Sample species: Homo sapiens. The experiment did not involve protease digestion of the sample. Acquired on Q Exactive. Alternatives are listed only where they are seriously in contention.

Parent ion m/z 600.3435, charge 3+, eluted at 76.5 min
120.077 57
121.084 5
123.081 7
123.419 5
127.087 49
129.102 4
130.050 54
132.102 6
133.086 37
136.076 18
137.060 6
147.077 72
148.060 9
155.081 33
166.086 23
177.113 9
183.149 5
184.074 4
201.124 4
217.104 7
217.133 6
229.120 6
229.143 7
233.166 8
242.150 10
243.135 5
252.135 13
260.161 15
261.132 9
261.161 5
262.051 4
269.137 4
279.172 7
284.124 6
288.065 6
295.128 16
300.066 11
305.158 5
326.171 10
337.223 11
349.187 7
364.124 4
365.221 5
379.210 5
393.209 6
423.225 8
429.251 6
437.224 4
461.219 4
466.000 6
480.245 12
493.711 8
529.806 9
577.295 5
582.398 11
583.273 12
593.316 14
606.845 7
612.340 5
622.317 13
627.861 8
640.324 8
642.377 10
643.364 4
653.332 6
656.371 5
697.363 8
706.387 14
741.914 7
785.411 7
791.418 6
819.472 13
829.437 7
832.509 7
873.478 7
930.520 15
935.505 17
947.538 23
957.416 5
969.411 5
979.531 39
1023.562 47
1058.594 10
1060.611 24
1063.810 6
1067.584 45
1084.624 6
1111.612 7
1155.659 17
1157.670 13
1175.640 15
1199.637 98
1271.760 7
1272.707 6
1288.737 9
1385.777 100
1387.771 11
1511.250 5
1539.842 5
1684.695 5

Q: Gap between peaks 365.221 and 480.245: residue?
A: The two peaks differ by 115.024; this matches aspartate (D), residue mass 115.027.

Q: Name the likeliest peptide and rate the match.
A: GPPLDIQILHQVLDLQ
Confidence in the match: 0.99
Could also be: none close

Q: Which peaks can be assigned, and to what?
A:
a2+: 127.087
y1-NH3+: 130.050
y1+: 147.077
b2+: 155.081
y2-H2O+: 242.150
y2-NH3+: 243.135
b3+: 252.135
y2+: 260.161
int PLD: 326.171
a4+: 337.223
b4+: 365.221
int LHQ: 379.210
int PPLD: 423.225
b5+: 480.245
b11++: 606.845
b12++: 656.371
b9-NH3+: 930.520
b9+: 947.538
y9-H2O+: 1060.611
b10-NH3+: 1067.584
b10+: 1084.624
b14+: 1539.842

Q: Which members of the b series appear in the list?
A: b2, b3, b4, b5, b9, b10, b11, b12 and b14.

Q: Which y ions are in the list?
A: y1 and y2.

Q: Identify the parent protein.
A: NPC intracellular cholesterol transporter 1 (NPC1, O15118), residues 432 to 447.

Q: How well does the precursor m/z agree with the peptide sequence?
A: The calculated m/z comes out at 600.3402, for an error of +5.4 ppm.